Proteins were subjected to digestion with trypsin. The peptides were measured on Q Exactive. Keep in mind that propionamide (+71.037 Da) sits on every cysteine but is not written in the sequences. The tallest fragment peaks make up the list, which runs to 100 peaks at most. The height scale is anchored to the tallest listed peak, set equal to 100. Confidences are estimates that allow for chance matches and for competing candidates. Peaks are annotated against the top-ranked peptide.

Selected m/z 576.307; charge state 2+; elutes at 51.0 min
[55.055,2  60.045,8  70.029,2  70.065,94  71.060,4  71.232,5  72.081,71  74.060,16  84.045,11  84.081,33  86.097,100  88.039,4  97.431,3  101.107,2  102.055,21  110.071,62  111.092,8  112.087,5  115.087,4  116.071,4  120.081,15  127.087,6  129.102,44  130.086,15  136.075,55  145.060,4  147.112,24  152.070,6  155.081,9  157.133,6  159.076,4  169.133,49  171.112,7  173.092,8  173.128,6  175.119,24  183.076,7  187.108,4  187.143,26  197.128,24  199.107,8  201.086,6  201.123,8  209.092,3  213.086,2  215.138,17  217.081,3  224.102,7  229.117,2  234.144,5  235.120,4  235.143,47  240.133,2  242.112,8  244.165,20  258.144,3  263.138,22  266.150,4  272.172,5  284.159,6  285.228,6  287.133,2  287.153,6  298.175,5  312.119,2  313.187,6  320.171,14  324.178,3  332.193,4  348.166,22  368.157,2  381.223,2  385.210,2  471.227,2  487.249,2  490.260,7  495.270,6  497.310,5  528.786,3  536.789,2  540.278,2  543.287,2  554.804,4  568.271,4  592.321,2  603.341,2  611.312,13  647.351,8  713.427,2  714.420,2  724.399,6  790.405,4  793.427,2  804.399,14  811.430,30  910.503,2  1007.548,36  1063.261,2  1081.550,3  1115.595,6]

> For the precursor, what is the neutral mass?
The expression (m/z − 1.00728) × 2 evaluates to 1150.599 Da.

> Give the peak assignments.
147.11 -> y1 +K, 244.17 -> y2 +P, 381.22 -> y3 +H, 611.31 -> y5 +TE, 724.40 -> y6 +I, 811.43 -> y7 +S, 910.50 -> y8 +V, 1007.55 -> y9 +P, 145.06 -> b1 +[+43.0058]-T, 242.11 -> b2 +P, 129.10 -> y1-H2O, 130.09 -> y1-NH3, 793.43 -> y7-H2O, 495.27 -> y9-H2O++, 224.10 -> b2-H2O, 313.19 -> a3, 169.13 -> PV-CO internal, 173.13 -> SI-CO internal, 187.11 -> VS internal, 187.14 -> IT-CO internal, 197.13 -> PV internal, 201.12 -> SI internal, 215.14 -> IT internal, 235.12 -> HP internal, 266.15 -> PVS-H2O internal, 284.16 -> PVS internal, 368.16 -> TEH internal, 60.05 -> imm S, 70.07 -> imm P, 72.08 -> imm V, 74.06 -> imm T, 84.05 -> imm E-H2O, 84.08 -> imm K-NH3, 86.10 -> imm L/I, 101.11 -> imm K, 102.06 -> imm E, 110.07 -> imm H

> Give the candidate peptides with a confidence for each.
[+43.0058]-TPVSITEHPK
Probability: 85%

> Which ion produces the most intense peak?
For m/z 86.097, the assignment is imm L/I: the immonium ion of leucine or isoleucine.

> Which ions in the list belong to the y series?
y1, y2, y3, y5, y6, y7, y8 and y9.

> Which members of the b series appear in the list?
b1 and b2.